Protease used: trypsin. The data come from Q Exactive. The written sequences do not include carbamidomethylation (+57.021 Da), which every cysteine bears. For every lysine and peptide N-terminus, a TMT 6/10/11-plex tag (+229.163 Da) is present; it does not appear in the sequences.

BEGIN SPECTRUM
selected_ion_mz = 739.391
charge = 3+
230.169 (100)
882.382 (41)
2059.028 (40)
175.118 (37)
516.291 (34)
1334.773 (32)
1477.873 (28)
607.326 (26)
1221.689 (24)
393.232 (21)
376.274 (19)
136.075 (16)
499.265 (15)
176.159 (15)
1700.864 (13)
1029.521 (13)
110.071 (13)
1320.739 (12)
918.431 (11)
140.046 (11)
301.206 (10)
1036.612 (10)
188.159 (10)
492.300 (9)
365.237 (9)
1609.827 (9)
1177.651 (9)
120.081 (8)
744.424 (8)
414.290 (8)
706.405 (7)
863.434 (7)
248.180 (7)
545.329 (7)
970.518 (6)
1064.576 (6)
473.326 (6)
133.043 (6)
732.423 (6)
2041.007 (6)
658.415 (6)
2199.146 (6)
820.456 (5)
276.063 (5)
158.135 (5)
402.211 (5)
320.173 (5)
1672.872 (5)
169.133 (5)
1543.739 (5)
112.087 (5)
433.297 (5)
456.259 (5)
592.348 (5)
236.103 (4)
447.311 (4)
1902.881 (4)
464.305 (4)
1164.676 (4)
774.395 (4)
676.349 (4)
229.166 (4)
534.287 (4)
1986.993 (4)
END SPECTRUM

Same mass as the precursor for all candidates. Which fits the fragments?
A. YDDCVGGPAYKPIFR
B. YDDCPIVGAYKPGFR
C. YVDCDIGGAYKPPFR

YVDCDIGGAYKPPFR, listed as C.

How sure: very high
Peak identities: imm(R-NH3) = 112.087, imm(F) = 120.081, imm(C(cam)) = 133.043, imm(Y) = 136.075, y1 = 175.118, whole tag = 230.169, internal-DC = 276.063, a1 = 365.237, b1 = 393.232, y3-NH3 = 402.211, a2 = 464.305, b2 = 492.300, y4-NH3 = 499.265, y4 = 516.291, b3 = 607.326, b5 = 882.382, y6 = 1036.612, y8 = 1164.676, y9 = 1221.689, y10 = 1334.773, y12 = 1609.827, a11 = 1672.872, b11 = 1700.864